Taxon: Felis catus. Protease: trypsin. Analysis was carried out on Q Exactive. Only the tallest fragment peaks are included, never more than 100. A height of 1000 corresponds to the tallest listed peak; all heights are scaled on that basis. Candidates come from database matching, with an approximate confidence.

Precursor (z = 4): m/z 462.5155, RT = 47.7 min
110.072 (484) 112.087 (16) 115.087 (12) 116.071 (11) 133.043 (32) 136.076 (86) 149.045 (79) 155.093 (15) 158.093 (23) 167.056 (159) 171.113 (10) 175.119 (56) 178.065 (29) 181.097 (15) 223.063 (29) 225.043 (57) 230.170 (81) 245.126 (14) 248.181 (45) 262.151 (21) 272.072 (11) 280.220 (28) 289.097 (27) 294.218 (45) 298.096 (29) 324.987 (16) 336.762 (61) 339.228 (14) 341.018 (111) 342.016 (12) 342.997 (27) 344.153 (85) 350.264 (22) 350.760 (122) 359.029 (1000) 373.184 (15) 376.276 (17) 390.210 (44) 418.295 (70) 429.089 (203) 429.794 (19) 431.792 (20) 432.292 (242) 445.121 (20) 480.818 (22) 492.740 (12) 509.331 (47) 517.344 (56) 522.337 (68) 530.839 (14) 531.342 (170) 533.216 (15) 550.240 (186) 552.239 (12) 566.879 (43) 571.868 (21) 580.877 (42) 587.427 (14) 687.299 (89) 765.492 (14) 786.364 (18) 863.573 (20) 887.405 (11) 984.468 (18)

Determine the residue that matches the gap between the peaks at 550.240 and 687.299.
The spacing comes out at 137.059. That corresponds to histidine (H), residue mass 137.059.

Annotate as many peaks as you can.
mz,ion
175.12,y1 +R
262.15,y2 +S
390.21,y3 +Q
550.24,y4 +C[Carbamidomethyl]
687.30,y5 +H
344.15,y5 2+
786.36,y6 +V
984.47,y8 +PT
492.74,y8 2+
587.43,b1 +[TMT6plex]-K[TMT6plex]
294.22,b1 2+
350.76,b2 2+ +I
863.57,b3 +Y
432.29,b3 2+
480.82,b4 2+ +P
531.34,b5 2+ +T
580.88,b6 2+ +V
158.09,y1-NH3
245.13,y2-NH3
373.18,y3-NH3
533.22,y4-NH3
522.34,b5-H2O 2+
571.87,b6-H2O 2+
289.10,internal C[Carbamidomethyl]Q
298.10,internal HC[Carbamidomethyl]
110.07,immonium H
112.09,immonium R-NH3
133.04,immonium C(cam)
136.08,immonium Y
230.17,intact tag

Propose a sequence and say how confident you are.
[TMT6plex]-K[TMT6plex]IYPTVHC[Carbamidomethyl]QSR
Chance of being right: 99%
Also possible: none

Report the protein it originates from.
Cystatin kininogen-type domain-containing protein (KNG1, A0ABI7ZEX4), residues 363 to 373.

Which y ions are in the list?
y1, y2, y3, y4, y5, y6 and y8.